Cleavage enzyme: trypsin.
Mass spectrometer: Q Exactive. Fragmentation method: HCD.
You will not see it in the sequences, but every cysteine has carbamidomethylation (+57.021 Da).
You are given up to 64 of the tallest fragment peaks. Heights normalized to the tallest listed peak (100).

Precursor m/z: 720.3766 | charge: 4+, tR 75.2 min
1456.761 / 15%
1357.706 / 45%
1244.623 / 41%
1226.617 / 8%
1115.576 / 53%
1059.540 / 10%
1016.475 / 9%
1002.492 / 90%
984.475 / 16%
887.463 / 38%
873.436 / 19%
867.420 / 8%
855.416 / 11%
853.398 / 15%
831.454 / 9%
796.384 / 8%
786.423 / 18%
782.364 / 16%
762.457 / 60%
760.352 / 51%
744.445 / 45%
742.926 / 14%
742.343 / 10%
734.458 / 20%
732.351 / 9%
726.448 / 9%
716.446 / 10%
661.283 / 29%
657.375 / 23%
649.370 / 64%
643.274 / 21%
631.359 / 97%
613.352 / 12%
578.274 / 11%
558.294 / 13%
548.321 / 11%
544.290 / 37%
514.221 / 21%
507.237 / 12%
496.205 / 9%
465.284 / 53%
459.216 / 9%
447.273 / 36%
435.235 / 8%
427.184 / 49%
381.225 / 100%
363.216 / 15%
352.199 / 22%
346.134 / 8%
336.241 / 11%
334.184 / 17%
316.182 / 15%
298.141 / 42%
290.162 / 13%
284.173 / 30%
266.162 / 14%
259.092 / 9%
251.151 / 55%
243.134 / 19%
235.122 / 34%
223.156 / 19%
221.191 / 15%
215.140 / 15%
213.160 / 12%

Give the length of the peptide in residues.
Length: 25 residues.

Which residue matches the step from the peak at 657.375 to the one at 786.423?
gap=129.048; residue=glutamate (E); residue mass=129.043

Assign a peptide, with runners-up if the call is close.
HLTLPSLPAEESFVLEIDTEIYPHK
Confidence: 99%
Also possible: none in contention

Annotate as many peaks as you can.
- 213.16: int VL
- 215.14: int LT
- 223.16: a2
- 235.12: int PH
- 243.13: int LE
- 251.15: b2
- 259.09: int EE
- 266.16: y2-H2O
- 284.17: y2
- 298.14: int PAE
- 316.18: b6-H2O^2
- 352.20: b3
- 363.22: y3-H2O
- 381.23: y3
- 427.18: int PAEE
- 435.24: y7-H2O^2
- 447.27: b4-H2O
- 465.28: b4
- 544.29: y4
- 558.29: y9^2
- 631.36: b6-H2O
- 649.37: b6
- 657.38: y5
- 661.28: int PAEESF
- 734.46: a7
- 744.45: b7-H2O
- 762.46: b7
- 786.42: y6
- 887.46: y7
- 984.48: y8-H2O
- 1002.49: y8
- 1115.58: y9
- 1226.62: y10-H2O
- 1244.62: y10
- 1357.71: y11
- 1456.76: y12